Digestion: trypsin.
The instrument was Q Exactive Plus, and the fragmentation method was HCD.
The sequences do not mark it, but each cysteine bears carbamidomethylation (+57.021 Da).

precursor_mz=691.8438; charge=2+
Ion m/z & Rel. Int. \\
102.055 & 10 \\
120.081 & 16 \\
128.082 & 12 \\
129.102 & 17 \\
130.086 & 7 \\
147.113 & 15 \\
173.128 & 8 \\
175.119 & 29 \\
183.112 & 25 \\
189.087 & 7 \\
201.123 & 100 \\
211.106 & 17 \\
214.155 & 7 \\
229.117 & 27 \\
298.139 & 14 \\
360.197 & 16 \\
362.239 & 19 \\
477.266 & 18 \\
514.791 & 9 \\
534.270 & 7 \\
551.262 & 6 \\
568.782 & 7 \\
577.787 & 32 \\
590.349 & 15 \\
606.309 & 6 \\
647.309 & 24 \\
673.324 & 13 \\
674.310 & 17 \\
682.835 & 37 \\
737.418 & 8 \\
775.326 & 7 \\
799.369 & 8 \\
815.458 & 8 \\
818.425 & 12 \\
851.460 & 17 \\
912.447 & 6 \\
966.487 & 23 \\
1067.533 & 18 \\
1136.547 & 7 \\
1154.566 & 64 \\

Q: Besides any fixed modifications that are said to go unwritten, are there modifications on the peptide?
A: Nope.

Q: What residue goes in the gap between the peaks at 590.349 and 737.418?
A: It works out to 147.069, which fits phenylalanine (F) (residue mass 147.068).

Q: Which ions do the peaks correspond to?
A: a1 at 102.055, imm F at 120.081, y1-H2O at 129.102, y1-NH3 at 130.086, y1 at 147.113, ST internal at 189.087, a2 at 201.123, b2-H2O at 211.106, b2 at 229.117, b3-H2O at 298.139, y3 at 362.239, y4 at 477.266, y9²⁺ at 534.270, y10-H2O²⁺ at 568.782, y10²⁺ at 577.787, y5 at 590.349, prec-H2O²⁺ at 682.835, y6 at 737.418, b7-H2O at 775.326, y7 at 851.460, y8 at 966.487, y9 at 1067.533, y10-H2O at 1136.547, y10 at 1154.566

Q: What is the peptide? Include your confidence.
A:
1) EVSTDNFLDSKK (confidence 0.99)

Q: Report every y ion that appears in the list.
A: y1, y3, y4, y5, y6, y7, y8, y9 and y10.

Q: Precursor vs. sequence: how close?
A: We calculate m/z 691.8435, so the error is +0.4 ppm.

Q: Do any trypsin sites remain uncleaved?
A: 1 left uncut: after K11.

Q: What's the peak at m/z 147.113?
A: m/z 147.113 is y1: the last residue (K), charge 1+.